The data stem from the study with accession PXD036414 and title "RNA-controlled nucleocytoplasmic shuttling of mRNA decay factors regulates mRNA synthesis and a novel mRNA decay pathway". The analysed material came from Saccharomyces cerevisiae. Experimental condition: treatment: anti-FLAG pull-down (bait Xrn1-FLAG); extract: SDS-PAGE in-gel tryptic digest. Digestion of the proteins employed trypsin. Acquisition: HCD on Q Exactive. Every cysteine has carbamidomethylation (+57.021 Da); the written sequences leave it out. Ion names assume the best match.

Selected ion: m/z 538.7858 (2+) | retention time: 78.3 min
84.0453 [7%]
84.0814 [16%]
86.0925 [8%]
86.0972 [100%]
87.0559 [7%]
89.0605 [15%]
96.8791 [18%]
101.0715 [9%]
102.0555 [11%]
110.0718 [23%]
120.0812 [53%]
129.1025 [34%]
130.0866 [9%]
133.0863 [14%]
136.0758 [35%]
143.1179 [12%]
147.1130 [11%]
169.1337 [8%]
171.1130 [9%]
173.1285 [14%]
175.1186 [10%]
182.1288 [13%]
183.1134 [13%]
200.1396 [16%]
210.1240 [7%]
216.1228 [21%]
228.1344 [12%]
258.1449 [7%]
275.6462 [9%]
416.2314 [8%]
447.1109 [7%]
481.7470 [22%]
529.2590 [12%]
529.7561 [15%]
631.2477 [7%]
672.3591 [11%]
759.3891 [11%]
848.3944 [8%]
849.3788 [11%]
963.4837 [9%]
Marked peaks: 147.11 y1, 672.36 y6, 759.39 y7, 963.48 y9, 171.11 b2, 129.10 y1-H2O, 130.09 y1-NH3, 258.14 y2-H2O, 143.12 a2, 84.05 imm(E-H2O), 84.08 imm(K-NH3), 86.10 imm(L/I), 102.06 imm(E), 120.08 imm(F)
Possible peptides:
* LGFSDAPIEK: 99%
Chemical formula: C49H77N11O16
Precursor mass error: +1.9 ppm
Share of listed intensity explained: 47%
Protein: Probable phospholipid-transporting ATPase DNF3 (DNF3, Q12674)
Organism: Saccharomyces cerevisiae
Neutral mass: 1075.557 Da
Order not fixed by the main ion series: D5-E9